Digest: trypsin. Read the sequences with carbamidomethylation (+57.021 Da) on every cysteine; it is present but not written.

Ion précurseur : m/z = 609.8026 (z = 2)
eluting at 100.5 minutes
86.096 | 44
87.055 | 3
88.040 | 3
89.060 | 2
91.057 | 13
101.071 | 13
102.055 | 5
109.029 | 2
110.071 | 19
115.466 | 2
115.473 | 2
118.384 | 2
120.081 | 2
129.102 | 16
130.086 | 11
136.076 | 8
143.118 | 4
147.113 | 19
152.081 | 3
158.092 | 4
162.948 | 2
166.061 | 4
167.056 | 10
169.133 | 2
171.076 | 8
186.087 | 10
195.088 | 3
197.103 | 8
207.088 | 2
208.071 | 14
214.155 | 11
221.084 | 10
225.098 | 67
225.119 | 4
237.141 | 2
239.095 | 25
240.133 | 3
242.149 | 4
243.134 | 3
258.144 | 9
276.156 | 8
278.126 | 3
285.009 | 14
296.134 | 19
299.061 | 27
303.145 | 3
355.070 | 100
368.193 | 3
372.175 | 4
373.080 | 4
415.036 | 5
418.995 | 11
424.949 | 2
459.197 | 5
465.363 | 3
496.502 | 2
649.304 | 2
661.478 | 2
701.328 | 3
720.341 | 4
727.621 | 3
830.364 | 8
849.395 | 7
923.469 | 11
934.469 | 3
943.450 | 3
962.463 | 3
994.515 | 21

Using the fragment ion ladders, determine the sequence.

Precursor neutral mass is 1217.591 Da (m/z 609.8026, charge state 2+).

In the y series, reading runs from the C-terminus and begins at water plus a proton (19.018):
y1 147.113: +128.095 = K
y2 276.156: +129.043 = E
y(n) 923.469: +647.313 = a gap, left open
y(n) 994.515: +71.046 = A
Going from the last y ion to the whole peptide (MH+): 224.08 = possibly H + S

b series, read from the N-terminus, beginning at a proton (1.007):
b2 225.098: +224.091 = possibly H + S
b3 296.134: +71.036 = A
b4 459.197: +163.063 = Y
b6 701.328: +242.131 = possibly E + L/I, or K + N
b7 830.364: +129.036 = E
b8 943.450: +113.086 = L/I
MH+ - H2O - last b ion: 257.14 = possibly E + K, or R + T

Result: {224.091}AY{242.131}ELEK, incomplete where a mass is shown. Leu and Ile weigh the same, so both are written L.

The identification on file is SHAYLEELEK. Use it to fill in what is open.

224.091: SH, 224.091 by calculation
242.131: LE, 242.127 by calculation
Peptide mass: 1217.593 Da (calculated).

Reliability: very high
Matched peaks: {"L/I immonium": 86.096, "E immonium": 102.055, "H immonium": 110.071, "y1-H2O+": 129.102, "y1-NH3+": 130.086, "Y immonium": 136.076, "y1+": 147.113, "a2+": 197.103, "b2-H2O+": 207.088, "b2+": 225.098, "int. LE": 243.134, "y2-H2O+": 258.144, "y2+": 276.156, "b3-H2O+": 278.126, "b3+": 296.134, "int. LEE": 372.175, "b4+": 459.197, "b6+": 701.328, "b7+": 830.364, "y7+": 923.469, "b8+": 943.450, "y8+": 994.515}